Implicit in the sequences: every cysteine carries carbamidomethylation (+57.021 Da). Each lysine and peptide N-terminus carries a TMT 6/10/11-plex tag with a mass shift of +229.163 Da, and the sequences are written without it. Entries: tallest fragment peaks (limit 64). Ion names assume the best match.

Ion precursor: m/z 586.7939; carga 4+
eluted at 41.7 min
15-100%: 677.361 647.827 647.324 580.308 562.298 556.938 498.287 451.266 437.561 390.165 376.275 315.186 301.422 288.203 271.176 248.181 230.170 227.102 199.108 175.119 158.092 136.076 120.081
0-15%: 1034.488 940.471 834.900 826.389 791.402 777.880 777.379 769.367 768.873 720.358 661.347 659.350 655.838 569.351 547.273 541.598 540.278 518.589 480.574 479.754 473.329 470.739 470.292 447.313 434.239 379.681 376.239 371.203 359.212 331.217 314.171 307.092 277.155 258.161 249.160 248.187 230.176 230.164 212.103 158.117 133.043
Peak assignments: Imm-F at 120.081, Imm-Y at 136.076, y1-NH3 at 158.092, y1 at 175.119, int PE-CO at 199.108, int NP at 212.103, int PE at 227.102, cleaved tag at 230.170, int YL-CO at 249.160, b2++ at 258.161, y2-NH3 at 271.176, int YL at 277.155, y2 at 288.203, a1 at 331.217, b1 at 359.212, int DRV at 371.203, int PEY at 390.165, y3-NH3 at 434.239, b8+++ at 437.561, y3 at 451.266, b5++ at 470.739, b9+++ at 480.574, b2-NH3 at 498.287, b10+++ at 518.589, b6-NH3++ at 540.278, y4-H2O at 562.298, y4 at 580.308, b8-NH3++ at 647.324, b8-NH3++ isotope at 647.827, b8++ at 655.838, y5-H2O at 659.350, b3-NH3 at 661.347, y5 at 677.361, b9++ at 720.358, b10-NH3++ at 768.873, b10++ at 777.379, b10++ isotope at 777.880, y6 at 791.402, b5 at 940.471, y8 at 1034.488
Peptide: ERYFDRVDENNPEYLR 99%
Modified residues: only the fixed ones
Formula: C100[13C]4H155N28[15N]O33
Mass error: +0.8 ppm
Bond coverage: 11 of 15
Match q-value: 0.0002
Residues whose order the peaks leave open: Y3-D5, R6-D8

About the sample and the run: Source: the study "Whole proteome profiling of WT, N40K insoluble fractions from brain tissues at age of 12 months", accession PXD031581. The analysed material came from Mus musculus. Sample details: run type: fraction series; material: hippocampus; time: 12 months of age; extract: RIPA-insoluble fraction (8 M urea, 2% SDS); tmt mix: wild type and N40K transgenic; fraction: 28. Proteins were digested with trypsin. Acquisition details: instrument Q Exactive HF, fragmentation HCD.